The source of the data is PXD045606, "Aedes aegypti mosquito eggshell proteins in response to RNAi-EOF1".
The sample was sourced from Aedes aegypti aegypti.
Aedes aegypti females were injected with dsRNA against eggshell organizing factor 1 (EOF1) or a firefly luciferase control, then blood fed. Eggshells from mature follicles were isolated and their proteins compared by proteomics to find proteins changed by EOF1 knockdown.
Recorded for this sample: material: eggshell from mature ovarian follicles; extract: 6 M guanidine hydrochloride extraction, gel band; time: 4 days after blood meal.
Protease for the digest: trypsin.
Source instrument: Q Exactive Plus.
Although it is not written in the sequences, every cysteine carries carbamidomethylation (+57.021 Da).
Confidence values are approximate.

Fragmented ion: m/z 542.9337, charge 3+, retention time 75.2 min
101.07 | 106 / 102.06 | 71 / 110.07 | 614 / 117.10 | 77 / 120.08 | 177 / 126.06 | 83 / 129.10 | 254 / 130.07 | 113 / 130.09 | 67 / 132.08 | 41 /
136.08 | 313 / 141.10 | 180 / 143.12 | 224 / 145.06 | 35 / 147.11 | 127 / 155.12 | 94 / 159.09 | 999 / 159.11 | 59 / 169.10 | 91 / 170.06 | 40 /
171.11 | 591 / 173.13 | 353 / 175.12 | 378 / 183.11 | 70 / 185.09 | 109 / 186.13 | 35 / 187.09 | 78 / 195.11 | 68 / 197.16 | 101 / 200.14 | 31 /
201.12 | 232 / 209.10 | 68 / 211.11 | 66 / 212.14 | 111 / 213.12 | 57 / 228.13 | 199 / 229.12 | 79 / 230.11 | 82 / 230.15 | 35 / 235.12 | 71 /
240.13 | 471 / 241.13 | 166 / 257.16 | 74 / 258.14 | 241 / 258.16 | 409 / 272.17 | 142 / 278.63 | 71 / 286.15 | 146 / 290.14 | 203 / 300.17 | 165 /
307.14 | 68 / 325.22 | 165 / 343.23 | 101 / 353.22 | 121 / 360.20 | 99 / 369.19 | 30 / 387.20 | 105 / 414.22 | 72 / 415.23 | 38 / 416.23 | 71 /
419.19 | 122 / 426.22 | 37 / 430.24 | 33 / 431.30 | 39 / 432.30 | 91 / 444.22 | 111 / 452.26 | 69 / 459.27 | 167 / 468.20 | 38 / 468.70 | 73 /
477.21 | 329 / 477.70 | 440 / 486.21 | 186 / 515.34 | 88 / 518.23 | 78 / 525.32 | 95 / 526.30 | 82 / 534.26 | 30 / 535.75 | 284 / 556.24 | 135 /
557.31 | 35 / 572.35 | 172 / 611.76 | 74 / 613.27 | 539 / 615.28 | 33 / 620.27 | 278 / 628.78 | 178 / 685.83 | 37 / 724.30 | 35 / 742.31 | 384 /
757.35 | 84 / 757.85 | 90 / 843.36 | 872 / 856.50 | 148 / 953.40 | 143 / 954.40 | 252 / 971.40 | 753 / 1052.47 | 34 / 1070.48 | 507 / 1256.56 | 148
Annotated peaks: y1 at 175.12, y2 at 290.14, y3 at 419.19, y4 at 556.24, y4(2+) at 278.63, y5 at 613.27, y5(2+) at 307.14, y6 at 742.31, y7 at 843.36, y8(2+) at 486.21, y9 at 1070.48, y9(2+) at 535.75, y10 at 1256.56, y10(2+) at 628.78, y13(2+) at 757.35, b2 at 171.11, b3 at 258.14, y6-H2O at 724.30, y8-H2O at 953.40, y8-NH3 at 954.40, y8-H2O(2+) at 477.21, y8-NH3(2+) at 477.70, y9-H2O at 1052.47, y10-NH3(2+) at 620.27, b3-H2O at 240.13, b4-H2O at 353.22, a2 at 143.12, a3 at 230.15, int GS at 145.06, int SL-CO at 173.13, int SL-H2O at 183.11, int VQ-CO at 200.14, int SL at 201.12, int VQ at 228.13, int QT at 230.11, int WV-CO at 258.16, int LW-CO at 272.17, int WV at 286.15, int LW at 300.17, int SLW-H2O at 369.19, int SLW at 387.20, int GSLW at 444.22, immonium Q at 101.07, immonium E at 102.06, immonium H at 110.07, immonium W at 159.09, y13(2+) 13C at 757.85
Best match: LGSLWVQTEGHEDR (secure, 99%)
PTMs: none | Calculated monoisotopic mass: 1625.7798 Da | Bond coverage: 13 of 13 | From protein: Putative odorant-binding protein OBP83a (OBP83a, Q706D8) | Position in protein: 128-141 | Organism: Aedes aegypti | Precursor neutral mass: 1625.779 Da